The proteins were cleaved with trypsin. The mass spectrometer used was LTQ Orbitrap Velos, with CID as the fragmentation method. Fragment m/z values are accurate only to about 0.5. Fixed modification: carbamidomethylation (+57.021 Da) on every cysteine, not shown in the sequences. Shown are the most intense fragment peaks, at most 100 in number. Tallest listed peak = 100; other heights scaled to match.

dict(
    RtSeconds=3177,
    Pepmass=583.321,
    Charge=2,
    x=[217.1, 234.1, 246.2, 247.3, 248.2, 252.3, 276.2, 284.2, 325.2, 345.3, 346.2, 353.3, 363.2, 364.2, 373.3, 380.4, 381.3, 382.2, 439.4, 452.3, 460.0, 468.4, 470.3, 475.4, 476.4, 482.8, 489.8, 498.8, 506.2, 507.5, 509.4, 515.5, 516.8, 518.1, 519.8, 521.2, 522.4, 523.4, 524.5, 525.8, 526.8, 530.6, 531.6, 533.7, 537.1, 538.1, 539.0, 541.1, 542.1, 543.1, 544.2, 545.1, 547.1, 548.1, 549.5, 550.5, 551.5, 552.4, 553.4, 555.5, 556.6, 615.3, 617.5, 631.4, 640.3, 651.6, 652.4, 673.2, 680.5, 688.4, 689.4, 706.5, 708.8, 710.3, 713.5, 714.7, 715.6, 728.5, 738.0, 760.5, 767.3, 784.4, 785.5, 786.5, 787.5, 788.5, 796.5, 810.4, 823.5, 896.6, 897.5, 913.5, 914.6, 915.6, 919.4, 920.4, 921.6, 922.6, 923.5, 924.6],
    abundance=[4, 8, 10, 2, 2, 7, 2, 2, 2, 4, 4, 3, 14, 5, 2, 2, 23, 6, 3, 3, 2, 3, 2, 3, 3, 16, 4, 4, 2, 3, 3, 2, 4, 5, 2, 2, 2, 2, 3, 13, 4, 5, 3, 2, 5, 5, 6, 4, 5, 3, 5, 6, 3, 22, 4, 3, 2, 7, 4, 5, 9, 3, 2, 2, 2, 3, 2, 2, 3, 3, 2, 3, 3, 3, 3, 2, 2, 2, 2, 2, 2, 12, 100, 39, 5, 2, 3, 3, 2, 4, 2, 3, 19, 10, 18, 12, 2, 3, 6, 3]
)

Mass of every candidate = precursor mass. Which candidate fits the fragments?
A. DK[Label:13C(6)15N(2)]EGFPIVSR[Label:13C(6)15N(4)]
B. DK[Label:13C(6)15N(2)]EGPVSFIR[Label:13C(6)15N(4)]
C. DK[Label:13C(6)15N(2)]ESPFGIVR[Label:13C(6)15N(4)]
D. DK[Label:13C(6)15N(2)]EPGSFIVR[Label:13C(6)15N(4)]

Option D: DK[Label:13C(6)15N(2)]EPGSFIVR[Label:13C(6)15N(4)]. The b and y ions that match come to 6 for A, 7 for B, 7 for C and 9 for D.

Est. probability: 99%
Assigned peaks:
284.2,y2
631.4,y5
688.4,y6
785.5,y7
914.6,y8
525.8,y9^2
252.3,b2
381.3,b3
363.2,b3-H2O
353.3,a3
382.2,b3 13C
786.5,y7 13C
915.6,y8 13C